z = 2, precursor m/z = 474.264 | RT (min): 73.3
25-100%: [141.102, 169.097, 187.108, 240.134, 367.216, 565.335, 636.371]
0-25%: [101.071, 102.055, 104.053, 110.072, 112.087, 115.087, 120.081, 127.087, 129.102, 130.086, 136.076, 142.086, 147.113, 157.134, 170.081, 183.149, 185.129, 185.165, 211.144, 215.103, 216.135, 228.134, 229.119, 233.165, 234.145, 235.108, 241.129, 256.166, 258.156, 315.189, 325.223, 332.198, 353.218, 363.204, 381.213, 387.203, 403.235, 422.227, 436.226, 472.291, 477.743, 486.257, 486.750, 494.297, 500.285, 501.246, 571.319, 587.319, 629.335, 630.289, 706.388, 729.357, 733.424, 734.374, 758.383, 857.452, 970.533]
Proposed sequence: DVPAALFSK
Confidence in the match: 99%
Competing matches: none
Elemental formula: C44H70N10O13; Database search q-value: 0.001; From protein: Peptide YY (Pyy, Q9EPS2); Taxon: Mus musculus; Neutral mass: 946.513 Da; Stretches of unproven order: D1-V2
Marked peaks:
ion	m/z
imm. F	120.081
y1-H2O	129.102
y1-NH3	130.086
PA-CO internal	141.102
y1	147.113
AL-CO internal	157.134
PA internal	169.097
AL internal	185.129
a2	187.108
b2	215.103
y2-H2O	216.135
y2	234.145
FS internal	235.108
PAA internal	240.134
AAL internal	256.166
ALF internal	332.198
PAAL internal	353.218
y3-H2O	363.204
y7++	367.216
y3	381.213
AALF internal	403.235
y4	494.297
PAALF internal	500.285
y5	565.335
PAALFS internal	587.319
y6	636.371
y7	733.424

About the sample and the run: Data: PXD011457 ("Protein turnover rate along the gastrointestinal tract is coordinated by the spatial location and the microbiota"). Species: Mus musculus. Sample conditions: fraction: SAX fraction pH 11. The protease used was trypsin. The fragmentation method was HCD.